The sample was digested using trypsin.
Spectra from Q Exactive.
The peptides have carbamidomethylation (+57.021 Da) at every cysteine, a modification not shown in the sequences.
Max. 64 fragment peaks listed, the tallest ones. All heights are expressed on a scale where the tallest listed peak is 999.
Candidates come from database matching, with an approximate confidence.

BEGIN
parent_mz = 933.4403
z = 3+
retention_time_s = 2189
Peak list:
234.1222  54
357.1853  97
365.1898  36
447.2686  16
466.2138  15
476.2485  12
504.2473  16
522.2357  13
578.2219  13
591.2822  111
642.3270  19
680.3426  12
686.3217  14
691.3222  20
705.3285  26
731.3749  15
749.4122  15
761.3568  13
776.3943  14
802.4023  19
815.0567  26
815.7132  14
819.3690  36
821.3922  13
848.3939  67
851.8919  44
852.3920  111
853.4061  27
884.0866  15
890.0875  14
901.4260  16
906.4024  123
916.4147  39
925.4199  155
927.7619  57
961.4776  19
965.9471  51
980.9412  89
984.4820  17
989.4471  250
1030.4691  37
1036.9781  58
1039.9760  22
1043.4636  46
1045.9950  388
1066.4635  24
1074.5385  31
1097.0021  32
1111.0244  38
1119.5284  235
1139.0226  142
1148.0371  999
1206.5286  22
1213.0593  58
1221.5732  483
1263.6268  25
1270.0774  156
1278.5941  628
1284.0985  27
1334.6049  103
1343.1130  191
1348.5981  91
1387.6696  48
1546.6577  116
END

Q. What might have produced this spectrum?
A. LENFGFIQFRPGGEYHSNNPEMSK
Probability: 0.99

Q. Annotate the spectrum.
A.
y3 365.1898
y5 591.2822
y6 705.3285
y7 819.3690
y8 906.4024
y9 1043.4636
y9++ 522.2357
y10 1206.5286
y14 1546.6577
y15++ 851.8919
y16++ 925.4199
y17++ 989.4471
y18++ 1045.9950
y19++ 1119.5284
y20++ 1148.0371
y21++ 1221.5732
y22++ 1278.5941
y23++ 1343.1130
b4 504.2473
y16-H2O++ 916.4147
y17-NH3++ 980.9412
y18-H2O++ 1036.9781
y19-NH3++ 1111.0244
y20-H2O++ 1139.0226
y21-NH3++ 1213.0593
y22-NH3++ 1270.0774
y23-NH3++ 1334.6049
a4 476.2485
p-NH3+++ 927.7619
int NFGF 466.2138

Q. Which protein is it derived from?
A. Ferredoxin-dependent glutamate synthase 1, chloroplastic/mitochondrial (GLU1, Q9ZNZ7), residues 891 to 914 (other genes whose proteins hold it: 2).

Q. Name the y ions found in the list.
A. y3, y5, y6, y7, y8, y9, y10, y14, y15, y16, y17, y18, y19, y20, y21, y22 and y23.

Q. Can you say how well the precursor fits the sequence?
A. Since the calculated m/z is 933.4379, the error works out to +2.6 ppm.

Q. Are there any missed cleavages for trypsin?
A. No.